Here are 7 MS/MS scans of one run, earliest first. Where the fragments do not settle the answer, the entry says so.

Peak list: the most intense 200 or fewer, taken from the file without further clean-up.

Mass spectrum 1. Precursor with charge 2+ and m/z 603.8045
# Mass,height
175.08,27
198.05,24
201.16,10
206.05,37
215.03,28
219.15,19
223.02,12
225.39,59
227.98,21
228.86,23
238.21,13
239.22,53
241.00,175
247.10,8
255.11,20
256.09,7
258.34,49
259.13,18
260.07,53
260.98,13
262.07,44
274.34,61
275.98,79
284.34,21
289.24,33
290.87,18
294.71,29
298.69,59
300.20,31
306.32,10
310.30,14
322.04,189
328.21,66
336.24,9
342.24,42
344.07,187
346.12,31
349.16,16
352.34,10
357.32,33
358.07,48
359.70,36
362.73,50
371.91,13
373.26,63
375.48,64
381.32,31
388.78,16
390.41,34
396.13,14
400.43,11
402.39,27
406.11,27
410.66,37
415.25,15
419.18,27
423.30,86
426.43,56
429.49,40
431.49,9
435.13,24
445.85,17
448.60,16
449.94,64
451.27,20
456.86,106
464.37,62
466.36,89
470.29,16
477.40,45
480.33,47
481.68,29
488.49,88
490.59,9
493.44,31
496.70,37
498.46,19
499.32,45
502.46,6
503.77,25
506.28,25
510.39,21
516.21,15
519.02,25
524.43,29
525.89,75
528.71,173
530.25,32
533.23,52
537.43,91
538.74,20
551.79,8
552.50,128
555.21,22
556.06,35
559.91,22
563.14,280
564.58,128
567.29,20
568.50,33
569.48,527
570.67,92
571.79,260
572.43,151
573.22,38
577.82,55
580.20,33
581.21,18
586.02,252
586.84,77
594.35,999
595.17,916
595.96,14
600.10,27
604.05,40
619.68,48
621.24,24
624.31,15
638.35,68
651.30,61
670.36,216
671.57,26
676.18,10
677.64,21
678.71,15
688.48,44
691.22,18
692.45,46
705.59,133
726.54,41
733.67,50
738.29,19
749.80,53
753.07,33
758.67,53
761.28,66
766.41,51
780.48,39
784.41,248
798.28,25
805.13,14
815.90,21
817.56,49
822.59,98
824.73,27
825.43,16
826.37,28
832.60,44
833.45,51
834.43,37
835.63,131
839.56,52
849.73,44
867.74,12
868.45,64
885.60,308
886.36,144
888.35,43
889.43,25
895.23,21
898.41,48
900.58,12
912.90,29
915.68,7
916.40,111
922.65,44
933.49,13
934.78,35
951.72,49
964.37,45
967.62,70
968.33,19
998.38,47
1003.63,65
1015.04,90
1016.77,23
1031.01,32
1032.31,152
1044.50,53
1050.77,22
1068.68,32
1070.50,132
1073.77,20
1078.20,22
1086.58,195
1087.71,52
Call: C[+71.0371]M[+15.9949]TNTPVVVR
Est. probability: 0.90
From protein: Pyrroline-5-carboxylate reductase 1, mitochondrial (PYCR1, P32322)
Location: 120-129
Fragment ions: y1 at 175.08, b2 at 322.04, y3 at 373.26, b3 at 423.30, y5 at 569.48, y5 13C at 570.67, precursor-H2O²⁺ at 594.35, y6 at 670.36, y7 at 784.41, y8 at 885.60, b8-NH3 at 916.40, b9 or y9 at 1032.31

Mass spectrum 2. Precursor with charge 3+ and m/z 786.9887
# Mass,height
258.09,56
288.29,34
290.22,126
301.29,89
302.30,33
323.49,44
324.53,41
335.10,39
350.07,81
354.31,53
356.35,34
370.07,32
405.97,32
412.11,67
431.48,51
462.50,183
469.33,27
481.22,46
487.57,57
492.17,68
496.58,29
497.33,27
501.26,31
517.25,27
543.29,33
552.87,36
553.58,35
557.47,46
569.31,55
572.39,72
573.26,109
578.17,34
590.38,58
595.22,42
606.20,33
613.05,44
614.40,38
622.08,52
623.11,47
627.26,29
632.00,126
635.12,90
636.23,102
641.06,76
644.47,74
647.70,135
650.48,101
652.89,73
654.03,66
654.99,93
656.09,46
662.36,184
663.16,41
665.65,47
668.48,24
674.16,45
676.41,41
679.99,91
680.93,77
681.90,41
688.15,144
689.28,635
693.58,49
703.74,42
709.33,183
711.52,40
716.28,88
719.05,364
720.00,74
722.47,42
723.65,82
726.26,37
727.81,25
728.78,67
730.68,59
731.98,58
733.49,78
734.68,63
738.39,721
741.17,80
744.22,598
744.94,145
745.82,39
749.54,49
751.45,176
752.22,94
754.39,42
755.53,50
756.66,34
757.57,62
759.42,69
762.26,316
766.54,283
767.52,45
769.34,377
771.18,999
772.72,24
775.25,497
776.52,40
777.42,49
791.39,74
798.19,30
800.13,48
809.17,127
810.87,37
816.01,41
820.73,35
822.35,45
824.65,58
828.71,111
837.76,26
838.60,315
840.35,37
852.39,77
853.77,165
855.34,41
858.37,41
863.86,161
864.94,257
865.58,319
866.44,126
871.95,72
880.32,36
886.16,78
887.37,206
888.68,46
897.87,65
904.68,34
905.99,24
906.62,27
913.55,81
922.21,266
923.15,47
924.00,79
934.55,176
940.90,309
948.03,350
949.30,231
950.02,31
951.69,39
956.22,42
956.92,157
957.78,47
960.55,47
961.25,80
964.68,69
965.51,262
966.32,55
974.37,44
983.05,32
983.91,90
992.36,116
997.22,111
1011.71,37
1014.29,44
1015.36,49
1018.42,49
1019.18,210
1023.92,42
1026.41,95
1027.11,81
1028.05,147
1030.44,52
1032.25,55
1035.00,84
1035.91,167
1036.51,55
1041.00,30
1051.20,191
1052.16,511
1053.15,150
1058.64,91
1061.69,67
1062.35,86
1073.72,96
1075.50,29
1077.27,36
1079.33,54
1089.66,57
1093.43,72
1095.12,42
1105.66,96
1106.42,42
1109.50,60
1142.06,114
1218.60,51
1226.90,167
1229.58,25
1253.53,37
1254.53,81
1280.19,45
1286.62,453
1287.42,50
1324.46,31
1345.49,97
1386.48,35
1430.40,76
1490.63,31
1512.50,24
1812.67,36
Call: EQEEM[+15.9949]M[+15.9949]QEQEEKMGEQEGK
Est. probability: 0.80
Fragment ions: b2 at 258.09, y5-NH3 at 573.26, y5 at 590.38, y18³⁺ at 744.22, y13-H2O²⁺ at 766.54, y13²⁺ at 775.25, y15-H2O²⁺ at 913.55, y15²⁺ at 922.21, b15-H2O²⁺ at 940.90, b10 at 1324.46

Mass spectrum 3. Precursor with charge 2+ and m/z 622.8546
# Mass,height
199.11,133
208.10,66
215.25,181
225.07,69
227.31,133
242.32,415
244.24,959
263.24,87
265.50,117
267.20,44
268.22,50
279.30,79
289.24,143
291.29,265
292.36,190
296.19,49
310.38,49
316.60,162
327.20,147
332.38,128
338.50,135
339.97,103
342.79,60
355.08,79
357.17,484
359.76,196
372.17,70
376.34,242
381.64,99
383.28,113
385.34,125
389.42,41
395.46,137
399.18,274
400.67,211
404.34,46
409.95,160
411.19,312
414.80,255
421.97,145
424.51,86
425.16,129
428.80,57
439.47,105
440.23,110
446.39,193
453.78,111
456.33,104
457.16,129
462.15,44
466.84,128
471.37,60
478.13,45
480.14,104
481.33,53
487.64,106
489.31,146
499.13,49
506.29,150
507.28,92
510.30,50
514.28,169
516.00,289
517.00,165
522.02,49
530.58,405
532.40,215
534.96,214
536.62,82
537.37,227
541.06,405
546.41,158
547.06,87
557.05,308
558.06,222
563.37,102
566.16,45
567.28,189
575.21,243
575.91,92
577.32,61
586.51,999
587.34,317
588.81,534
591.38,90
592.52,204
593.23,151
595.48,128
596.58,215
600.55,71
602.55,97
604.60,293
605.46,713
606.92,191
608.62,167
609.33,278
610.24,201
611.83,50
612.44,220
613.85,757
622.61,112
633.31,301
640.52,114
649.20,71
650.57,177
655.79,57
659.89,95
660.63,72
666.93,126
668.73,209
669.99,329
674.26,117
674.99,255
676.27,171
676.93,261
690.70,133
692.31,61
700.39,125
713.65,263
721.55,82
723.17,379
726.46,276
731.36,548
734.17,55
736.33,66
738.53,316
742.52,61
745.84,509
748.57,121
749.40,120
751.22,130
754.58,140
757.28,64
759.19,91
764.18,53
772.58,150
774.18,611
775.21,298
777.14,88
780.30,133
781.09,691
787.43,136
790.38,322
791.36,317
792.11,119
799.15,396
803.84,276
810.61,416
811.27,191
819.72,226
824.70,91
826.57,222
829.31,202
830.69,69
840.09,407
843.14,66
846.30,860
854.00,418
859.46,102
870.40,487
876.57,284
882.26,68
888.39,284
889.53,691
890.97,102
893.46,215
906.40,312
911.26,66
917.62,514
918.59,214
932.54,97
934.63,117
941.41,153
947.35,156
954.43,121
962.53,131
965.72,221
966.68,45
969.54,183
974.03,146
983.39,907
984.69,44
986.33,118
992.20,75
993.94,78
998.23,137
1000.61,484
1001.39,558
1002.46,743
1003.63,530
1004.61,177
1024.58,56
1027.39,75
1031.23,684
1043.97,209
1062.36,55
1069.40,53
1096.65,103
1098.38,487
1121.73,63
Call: LTLADC[+71.0371]SLLPK
Est. probability: 0.90
Fragment ions: y2 at 244.24, y3 at 357.17, b4 at 399.18, b5 at 514.28, precursor-H2O²⁺ at 613.85, y6 at 731.36, b7-H2O at 757.28, y7 at 846.30, b8 at 888.39, y8 at 917.62, y8 13C at 918.59, b9 at 1001.39, b10 at 1098.38

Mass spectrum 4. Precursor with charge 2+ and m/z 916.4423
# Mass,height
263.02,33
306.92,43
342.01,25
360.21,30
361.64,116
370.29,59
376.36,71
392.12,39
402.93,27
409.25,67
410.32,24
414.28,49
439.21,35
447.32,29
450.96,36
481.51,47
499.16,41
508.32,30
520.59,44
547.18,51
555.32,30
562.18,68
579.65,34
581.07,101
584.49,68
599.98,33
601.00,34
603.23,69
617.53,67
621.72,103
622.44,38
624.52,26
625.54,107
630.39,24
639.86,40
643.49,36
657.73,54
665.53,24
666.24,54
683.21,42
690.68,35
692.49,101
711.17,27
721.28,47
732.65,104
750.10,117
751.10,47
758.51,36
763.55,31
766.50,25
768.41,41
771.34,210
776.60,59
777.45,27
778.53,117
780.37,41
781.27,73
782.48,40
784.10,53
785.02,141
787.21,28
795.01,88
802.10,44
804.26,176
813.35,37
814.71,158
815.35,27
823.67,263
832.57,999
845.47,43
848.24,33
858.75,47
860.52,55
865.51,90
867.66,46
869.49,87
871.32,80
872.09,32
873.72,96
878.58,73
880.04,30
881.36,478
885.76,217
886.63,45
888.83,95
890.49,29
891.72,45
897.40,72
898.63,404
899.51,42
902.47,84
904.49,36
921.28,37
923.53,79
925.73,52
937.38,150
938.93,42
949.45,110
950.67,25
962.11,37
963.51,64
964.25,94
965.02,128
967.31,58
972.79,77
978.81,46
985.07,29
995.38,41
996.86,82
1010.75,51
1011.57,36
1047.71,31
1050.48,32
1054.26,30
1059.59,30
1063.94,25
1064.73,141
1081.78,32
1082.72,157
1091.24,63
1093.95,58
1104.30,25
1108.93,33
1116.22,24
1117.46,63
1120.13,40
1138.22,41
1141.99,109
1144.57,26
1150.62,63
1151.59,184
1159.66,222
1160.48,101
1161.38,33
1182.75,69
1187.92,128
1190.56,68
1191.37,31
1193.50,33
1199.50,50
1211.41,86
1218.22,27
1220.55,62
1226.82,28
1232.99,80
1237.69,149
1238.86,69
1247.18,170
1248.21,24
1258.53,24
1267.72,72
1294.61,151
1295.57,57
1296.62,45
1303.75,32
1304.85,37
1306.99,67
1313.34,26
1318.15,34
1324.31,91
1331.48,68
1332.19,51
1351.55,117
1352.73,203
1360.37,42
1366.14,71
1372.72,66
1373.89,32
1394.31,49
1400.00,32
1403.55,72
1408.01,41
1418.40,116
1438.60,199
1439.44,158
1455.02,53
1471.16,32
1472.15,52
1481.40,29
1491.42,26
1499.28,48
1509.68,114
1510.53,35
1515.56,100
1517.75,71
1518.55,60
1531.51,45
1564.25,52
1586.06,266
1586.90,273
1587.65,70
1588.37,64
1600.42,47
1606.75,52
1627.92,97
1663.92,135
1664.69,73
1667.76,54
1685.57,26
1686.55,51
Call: SFVSISEATDC[+71.0371]LVDFK
Est. probability: 0.90
From protein: BRCA1-A complex subunit RAP80 (UIMC1, Q96RL1)
Location: 681-696
Fragment ions: y3 at 409.25, y3 13C at 410.32, y4 at 508.32, y13²⁺ or b7 at 750.10, b9-H2O at 904.49, y9 at 1082.72, y10 or b11 at 1211.41, b15-H2O at 1667.76

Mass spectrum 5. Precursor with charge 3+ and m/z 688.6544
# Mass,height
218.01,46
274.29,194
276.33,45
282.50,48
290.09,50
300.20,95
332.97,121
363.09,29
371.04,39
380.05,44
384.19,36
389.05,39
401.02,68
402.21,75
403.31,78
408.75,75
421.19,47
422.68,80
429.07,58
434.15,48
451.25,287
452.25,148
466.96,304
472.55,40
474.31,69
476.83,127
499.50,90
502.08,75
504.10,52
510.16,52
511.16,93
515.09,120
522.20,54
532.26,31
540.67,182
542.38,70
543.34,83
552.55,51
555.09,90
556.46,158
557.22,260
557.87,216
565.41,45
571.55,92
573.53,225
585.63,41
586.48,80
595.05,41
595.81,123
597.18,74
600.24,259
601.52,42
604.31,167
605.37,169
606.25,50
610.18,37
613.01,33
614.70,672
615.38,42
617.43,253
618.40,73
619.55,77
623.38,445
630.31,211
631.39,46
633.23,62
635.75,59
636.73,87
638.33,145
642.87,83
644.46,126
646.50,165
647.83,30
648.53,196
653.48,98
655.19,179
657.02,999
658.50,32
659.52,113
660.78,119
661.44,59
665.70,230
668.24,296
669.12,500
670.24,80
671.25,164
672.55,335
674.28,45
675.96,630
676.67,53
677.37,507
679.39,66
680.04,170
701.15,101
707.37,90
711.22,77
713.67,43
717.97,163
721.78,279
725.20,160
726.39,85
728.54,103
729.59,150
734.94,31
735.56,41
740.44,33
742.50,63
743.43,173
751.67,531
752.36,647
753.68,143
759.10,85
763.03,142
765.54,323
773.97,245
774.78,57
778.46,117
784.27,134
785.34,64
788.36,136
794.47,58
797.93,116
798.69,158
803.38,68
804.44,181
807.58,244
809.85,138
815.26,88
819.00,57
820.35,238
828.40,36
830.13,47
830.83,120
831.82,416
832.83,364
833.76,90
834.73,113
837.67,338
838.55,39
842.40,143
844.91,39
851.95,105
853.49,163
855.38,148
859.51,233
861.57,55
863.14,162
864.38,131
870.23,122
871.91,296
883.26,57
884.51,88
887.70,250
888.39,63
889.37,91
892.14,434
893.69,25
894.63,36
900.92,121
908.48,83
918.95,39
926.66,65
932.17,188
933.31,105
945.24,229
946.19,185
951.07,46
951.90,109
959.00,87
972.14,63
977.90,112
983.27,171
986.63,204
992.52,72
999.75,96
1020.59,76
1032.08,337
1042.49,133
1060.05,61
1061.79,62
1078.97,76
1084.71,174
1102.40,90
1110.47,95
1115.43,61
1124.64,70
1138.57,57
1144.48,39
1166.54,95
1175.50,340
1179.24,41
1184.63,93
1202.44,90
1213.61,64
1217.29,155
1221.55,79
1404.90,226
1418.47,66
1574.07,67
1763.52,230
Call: MSQYLESM[+15.9949]QIGDTIEFR
Est. probability: 0.90
PTMs: oxidation on M8
Monoisotopic mass: 2062.9340 Da
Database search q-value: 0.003
From protein: NADH-cytochrome b5 reductase 3 (CYB5R3, P00387)
Location: 127-143
Fragment ions: y3 at 451.25, y8-H2O²⁺ at 466.96, b4 at 510.16, b9²⁺ at 557.87, b5-H2O or b10-H2O²⁺ at 605.37, b10²⁺ at 614.70, b5 at 623.38, b11²⁺ at 642.87, y11²⁺ at 657.02, y12²⁺ at 721.78, b6 at 752.36, b14²⁺ at 807.58, y7 at 837.67, y7 13C at 838.55, y14²⁺ at 859.51, b15²⁺ at 871.91, b8 at 986.63

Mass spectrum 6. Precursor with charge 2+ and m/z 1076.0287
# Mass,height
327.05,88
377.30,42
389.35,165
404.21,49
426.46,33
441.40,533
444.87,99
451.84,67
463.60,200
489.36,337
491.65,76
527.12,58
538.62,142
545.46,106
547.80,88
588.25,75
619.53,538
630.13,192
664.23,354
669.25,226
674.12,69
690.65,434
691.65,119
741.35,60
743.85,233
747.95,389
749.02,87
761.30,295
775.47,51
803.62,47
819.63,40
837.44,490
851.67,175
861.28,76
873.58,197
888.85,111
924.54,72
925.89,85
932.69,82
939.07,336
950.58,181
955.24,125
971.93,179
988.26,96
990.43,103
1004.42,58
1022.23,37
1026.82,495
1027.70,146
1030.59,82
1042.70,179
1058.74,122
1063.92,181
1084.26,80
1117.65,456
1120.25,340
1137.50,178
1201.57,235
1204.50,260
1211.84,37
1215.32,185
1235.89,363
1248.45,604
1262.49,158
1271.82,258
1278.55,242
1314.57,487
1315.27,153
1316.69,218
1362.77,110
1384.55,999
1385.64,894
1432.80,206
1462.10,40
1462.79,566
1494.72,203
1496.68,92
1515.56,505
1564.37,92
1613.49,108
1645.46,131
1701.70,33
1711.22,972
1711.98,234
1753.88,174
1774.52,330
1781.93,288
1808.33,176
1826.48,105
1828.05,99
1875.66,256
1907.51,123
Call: VPEDPTQC[+71.0371]FLLFANQTEK
Est. probability: 0.90
From protein: NADH-cytochrome b5 reductase 1 (CYB5R1, Q9UHQ9)
Location: 201-218
Fragment ions: y3 at 377.30, b4 at 441.40, y5 at 619.53, y6 at 690.65, y6 13C at 691.65, y7 at 837.44, b8-NH3 at 924.54, y8 at 950.58, y17²⁺ at 1026.82, b10 at 1201.57, b11 at 1314.57, y11 at 1384.55, y11 13C at 1385.64, y12-H2O at 1494.72, y14 at 1711.22

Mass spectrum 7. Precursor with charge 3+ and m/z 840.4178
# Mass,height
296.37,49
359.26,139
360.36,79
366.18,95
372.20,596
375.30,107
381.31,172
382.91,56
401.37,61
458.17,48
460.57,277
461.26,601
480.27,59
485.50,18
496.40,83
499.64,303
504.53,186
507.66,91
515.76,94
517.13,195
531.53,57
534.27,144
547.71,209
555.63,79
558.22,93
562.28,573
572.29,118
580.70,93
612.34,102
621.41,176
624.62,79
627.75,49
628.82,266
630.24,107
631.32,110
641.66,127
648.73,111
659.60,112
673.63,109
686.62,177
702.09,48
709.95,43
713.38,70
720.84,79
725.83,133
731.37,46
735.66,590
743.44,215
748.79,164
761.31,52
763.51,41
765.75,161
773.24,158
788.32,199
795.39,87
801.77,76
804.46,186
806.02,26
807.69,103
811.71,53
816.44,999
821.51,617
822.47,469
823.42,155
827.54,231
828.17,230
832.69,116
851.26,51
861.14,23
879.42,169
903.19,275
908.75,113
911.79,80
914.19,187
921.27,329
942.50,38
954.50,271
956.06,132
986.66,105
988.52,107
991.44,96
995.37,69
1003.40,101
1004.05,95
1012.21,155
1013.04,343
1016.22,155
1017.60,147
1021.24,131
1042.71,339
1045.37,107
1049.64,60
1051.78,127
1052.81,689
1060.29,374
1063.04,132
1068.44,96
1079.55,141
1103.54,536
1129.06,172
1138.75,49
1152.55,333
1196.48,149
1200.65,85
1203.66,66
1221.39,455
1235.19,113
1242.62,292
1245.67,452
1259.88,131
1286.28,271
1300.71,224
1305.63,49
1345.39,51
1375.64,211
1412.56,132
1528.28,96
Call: [+42.0106]-AISSSSC[+71.0371]ELPLVAVC[+71.0371]QVTSTPDK
Est. probability: 0.90
From protein: Deaminated glutathione amidase (NIT1, Q86X76)
Location: 38-60
Fragment ions: y3 at 359.26, b4 at 401.37, y6-H2O at 630.24, y6-NH3 at 631.32, b13²⁺ at 686.62, b7-H2O at 731.37, b14²⁺ at 735.66, y15²⁺ at 821.51, b9 at 991.44, y9 at 1049.64, y19²⁺ at 1060.29, y20²⁺ at 1103.54, y22²⁺ at 1203.66, b12 at 1300.71

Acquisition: Organism: Homo sapiens. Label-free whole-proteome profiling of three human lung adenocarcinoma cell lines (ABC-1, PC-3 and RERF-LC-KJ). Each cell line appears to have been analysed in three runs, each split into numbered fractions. The sample: strain: RERF-LC-KJ; material: cells; health: lung adenocarcinoma. Peptides were generated by digestion with trypsin. Recorded with CID fragmentation (instrument: LTQ Orbitrap). Fragment tolerance: 0.5 m/z.